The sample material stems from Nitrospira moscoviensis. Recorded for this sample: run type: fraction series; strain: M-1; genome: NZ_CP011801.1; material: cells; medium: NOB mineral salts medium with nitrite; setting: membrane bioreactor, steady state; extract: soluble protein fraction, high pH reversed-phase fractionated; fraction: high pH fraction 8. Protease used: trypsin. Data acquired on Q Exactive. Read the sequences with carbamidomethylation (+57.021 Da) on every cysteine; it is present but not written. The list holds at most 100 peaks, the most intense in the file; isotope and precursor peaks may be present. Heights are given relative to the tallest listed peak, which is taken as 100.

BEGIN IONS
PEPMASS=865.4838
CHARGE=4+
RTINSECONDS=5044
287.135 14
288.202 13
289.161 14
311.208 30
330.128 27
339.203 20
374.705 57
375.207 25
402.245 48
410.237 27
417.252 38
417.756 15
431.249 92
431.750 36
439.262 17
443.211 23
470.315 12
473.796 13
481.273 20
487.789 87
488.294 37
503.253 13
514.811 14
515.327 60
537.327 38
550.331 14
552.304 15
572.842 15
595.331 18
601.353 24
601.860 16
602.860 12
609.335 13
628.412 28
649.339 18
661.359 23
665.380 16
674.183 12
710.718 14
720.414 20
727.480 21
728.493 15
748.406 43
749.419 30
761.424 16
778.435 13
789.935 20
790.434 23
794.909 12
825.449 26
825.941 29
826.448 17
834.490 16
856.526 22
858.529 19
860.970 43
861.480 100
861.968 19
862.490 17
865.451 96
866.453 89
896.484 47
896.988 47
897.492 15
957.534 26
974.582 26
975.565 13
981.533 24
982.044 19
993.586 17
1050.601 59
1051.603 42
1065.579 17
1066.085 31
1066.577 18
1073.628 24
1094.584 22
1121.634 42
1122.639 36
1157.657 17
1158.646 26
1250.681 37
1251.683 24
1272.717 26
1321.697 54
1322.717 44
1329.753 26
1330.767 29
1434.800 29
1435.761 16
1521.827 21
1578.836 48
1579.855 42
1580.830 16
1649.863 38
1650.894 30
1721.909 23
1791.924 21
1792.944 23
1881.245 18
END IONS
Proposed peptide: SAQKPHVIIVAGAGPAGLAAAGSLAEAGHEVIILNR [confident, 99%]
Modified residues: none
Calculated mass: 3457.9158 Da
Bond coverage: 29 of 35
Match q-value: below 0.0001
Taxon: Nitrospira moscoviensis
Residues the ladder does not order: S1-A2, K4-H6, P15-A16, G17-L18, N35-R36
Peak identities:
287.135  b3
289.161  y2
339.203  internal PAGL
374.705  b7(2+)
375.207  b7(2+) isotope
402.245  y3
410.237  internal PAGLA
431.249  b8(2+)
431.750  b8(2+) isotope
481.273  internal PAGLAA
487.789  b9(2+)
488.294  b9(2+) isotope
515.327  y4
537.327  b10(2+)
572.842  b11(2+)
601.353  b12(2+)
601.860  b12(2+) isotope
628.412  y5
649.339  b6
661.359  y12(2+)
665.380  b14(2+)
710.718  y22(3+)
720.414  a7
727.480  y6
748.406  b7
749.419  b16(2+)
761.424  y14(2+)
789.935  y15(2+)
790.434  y15(2+) isotope
825.449  y16(2+)
834.490  b18(2+)
856.526  y7
860.970  y17(2+)
861.480  b8
862.490  b8 isotope
896.484  y18(2+)
896.988  y18(2+) isotope
897.492  y18(2+) 2nd isotope
957.534  b9-17
974.582  b9
975.565  y8-18
981.533  y20(2+)
993.586  y8
1050.601  y9
1051.603  y9 isotope
1065.579  y22(2+)
1066.085  y22(2+) isotope
1066.577  y22(2+) 2nd isotope
1073.628  b10
1121.634  y10
1122.639  y10 isotope
1250.681  y11
1251.683  y11 isotope
1272.717  b13
1321.697  y12
1329.753  b14
1330.767  b14 isotope
1434.800  y13
1521.827  y14
1578.836  y15
1649.863  y16
1650.894  y34(2+)